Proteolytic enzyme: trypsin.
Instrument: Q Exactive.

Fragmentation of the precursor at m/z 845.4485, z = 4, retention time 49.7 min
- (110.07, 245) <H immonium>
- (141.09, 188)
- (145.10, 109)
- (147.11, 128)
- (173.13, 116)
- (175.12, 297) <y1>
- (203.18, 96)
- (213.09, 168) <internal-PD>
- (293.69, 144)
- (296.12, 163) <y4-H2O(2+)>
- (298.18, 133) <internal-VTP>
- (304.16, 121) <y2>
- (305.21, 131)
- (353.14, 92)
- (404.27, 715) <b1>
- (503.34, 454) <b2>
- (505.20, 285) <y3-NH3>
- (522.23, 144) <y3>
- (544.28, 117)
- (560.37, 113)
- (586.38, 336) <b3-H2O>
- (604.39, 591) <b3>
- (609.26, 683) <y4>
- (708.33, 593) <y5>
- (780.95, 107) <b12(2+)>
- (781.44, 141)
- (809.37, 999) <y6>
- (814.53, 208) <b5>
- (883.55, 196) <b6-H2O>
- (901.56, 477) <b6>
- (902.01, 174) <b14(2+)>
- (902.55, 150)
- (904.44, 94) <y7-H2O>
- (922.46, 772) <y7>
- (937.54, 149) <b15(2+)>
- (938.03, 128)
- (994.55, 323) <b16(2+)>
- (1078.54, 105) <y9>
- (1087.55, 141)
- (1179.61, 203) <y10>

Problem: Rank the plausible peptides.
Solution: (+304.21)-VVTPLSPPTNLHLEANPDTGVLTVSW(+31.99)ER, high, 90%